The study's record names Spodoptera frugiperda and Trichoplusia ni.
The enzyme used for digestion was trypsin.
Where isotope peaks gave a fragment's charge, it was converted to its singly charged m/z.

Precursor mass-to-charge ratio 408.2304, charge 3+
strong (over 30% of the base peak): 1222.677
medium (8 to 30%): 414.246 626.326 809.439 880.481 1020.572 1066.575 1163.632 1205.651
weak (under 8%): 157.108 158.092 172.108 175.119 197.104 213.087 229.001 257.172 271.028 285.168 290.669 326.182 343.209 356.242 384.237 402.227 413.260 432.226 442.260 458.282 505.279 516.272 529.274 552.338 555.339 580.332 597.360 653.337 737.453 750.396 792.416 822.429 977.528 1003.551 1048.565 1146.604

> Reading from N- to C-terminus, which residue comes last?
R (arginine).

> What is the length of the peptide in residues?
The peptide is 12 residues long.

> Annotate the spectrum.
175.119 y1; 343.209 y3; 172.108 y3 2+; 414.246 y4; 529.274 y5; 626.326 y6; 505.279 y10 2+; 1066.575 y11; 285.168 b3; 384.237 b4; 597.360 b6; 809.439 b8; 880.481 b9; 977.528 b10; 1048.565 b11; 157.108 y1-H2O; 158.092 y1-NH3; 326.182 y3-NH3; 822.429 y8-NH3; 197.104 b2-NH3; 580.332 b6-NH3; 290.669 b6-NH3 2+; 792.416 b8-NH3; 432.226 b9-NH3 2+; 516.272 b11-NH3 2+; 257.172 a3; 356.242 a4; 1020.572 a11; 402.227 prec-H2O 3+; 1222.677 prec; 213.087 int(PD)

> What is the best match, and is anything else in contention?
#1 RGAVGRPDAPAR (99%)

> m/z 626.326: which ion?
That's y6 at m/z 626.326, in other words the last 6 residues (PDAPAR), charge 1+.

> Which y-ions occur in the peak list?
y1, y3, y4, y5, y6, y10 and y11.

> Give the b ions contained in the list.
b3, b4, b6, b8, b9, b10 and b11.

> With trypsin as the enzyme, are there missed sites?
Missed after R1; count 1.